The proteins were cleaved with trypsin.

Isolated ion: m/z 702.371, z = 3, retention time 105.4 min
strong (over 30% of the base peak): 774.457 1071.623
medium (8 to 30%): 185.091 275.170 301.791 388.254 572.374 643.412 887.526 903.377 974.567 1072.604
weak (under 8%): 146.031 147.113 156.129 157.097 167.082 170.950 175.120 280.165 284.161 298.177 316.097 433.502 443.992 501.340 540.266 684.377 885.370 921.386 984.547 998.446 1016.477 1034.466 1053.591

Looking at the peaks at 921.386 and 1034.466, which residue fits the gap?
Measured gap 113.080 versus residue mass 113.084: a match to leucine or isoleucine (L/I).

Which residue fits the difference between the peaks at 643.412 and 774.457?
Here the gap is 131.045, a match for methionine (M) with its residue mass of 131.040.

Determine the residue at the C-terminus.
K = lysine.

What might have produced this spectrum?
STIEM(+15.99)GAGTGLPSLMAALLGAK, probability 99%

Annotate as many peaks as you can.
- 1071.623: y11
- 774.457: y8
- 643.412: y7
- 974.567: y10
- 887.526: y9
- 185.091: int. PS
- 572.374: y6
- 388.254: y4
- 275.170: y3
- 903.377: b10-H2O
- 1016.477: b11-H2O
- 1034.466: b11
- 298.177: int. LPS
- 921.386: b10
- 284.161: b3-H2O
- 501.340: y5
- 280.165: int. LPS-H2O
- 167.082: int. PS-H2O
- 157.097: int. PS-CO
- 147.113: y1

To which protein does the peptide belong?
Nicotinamide N-methyltransferase (SMACR_02565, A0A8S8ZHA8), residues 131 to 152.